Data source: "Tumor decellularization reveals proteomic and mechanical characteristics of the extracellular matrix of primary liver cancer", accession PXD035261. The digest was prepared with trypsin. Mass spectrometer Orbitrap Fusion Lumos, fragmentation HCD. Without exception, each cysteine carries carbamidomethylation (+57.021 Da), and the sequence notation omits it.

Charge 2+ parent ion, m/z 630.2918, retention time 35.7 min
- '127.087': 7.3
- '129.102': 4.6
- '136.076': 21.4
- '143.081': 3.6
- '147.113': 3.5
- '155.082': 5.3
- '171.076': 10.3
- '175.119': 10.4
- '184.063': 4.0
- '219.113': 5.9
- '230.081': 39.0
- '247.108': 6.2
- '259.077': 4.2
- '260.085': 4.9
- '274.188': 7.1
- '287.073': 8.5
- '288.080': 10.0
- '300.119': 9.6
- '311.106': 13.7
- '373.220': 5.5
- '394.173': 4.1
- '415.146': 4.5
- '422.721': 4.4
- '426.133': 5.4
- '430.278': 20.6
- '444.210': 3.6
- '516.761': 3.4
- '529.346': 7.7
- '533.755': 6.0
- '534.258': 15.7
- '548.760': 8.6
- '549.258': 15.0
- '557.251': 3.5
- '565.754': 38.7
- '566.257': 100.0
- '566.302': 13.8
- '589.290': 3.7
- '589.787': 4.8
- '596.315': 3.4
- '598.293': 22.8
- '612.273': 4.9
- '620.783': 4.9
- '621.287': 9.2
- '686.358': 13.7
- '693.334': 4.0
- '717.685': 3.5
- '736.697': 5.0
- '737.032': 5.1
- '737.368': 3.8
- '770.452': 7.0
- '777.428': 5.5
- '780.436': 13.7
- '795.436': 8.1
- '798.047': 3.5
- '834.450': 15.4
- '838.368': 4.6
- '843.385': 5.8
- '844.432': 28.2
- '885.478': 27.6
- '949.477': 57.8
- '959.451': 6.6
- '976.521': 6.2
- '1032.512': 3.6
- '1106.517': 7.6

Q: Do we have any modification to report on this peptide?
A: Yes, the peptide is modified: oxidation on M2 and oxidation on M5.

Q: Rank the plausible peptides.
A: YM(ox)DGM(ox)TVGVVR
P(correct): 99%

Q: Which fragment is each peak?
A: 175.119: y1+; 274.188: y2+; 430.278: y4+; 529.346: y5+; 777.428: y7+; 834.450: y8+; 949.477: y9+; 548.760: y10++; 311.106: b2+; 426.133: b3+; 770.452: y8-CH4SO+; 885.478: y9-CH4SO+; 1032.512: y10-CH4SO+; 516.761: y10-CH4SO++; 247.108: b2-CH4SO+; 598.293: p-CH4SO++; 621.287: p-H2O++; 136.076: immonium Y

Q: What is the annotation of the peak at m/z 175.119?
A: Assignment for m/z 175.119: y1+, i.e. the last residue (R), charge 1+.